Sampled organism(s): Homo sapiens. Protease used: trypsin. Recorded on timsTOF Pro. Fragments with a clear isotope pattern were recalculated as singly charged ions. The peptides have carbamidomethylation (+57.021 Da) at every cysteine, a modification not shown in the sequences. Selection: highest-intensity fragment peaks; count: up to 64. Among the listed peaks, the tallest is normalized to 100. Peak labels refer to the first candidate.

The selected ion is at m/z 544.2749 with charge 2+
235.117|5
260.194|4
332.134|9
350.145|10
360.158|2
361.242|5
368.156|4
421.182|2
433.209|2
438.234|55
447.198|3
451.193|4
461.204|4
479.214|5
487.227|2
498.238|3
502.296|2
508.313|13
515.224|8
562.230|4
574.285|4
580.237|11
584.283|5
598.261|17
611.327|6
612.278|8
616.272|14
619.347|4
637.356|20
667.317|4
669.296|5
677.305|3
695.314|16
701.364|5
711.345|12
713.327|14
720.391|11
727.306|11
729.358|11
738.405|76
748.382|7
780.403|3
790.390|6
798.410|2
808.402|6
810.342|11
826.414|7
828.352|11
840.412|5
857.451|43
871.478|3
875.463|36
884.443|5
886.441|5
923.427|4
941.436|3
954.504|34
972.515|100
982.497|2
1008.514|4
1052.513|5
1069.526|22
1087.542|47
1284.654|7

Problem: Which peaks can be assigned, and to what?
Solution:
260.194	y2
361.242	y3
508.313	y4
637.356	y5
738.405	y6
875.463	y7
438.234	y7++
972.515	y8
350.145	b3
451.193	b4
580.237	b5
727.306	b6
828.352	b7
941.436	b8
619.347	y5-H2O
720.391	y6-H2O
857.451	y7-H2O
954.504	y8-H2O
332.134	b3-H2O
562.230	b5-H2O
810.342	b7-H2O
923.427	b8-H2O
1087.542	precursor
235.117	int PH
368.156	int HTE
479.214	int TEFT
515.224	int HTEF
612.278	int PHTEF
713.327	int PHTEFT

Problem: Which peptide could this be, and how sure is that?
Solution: DPHTEFTLK
Estimated confidence: near certain
Other contenders: none in contention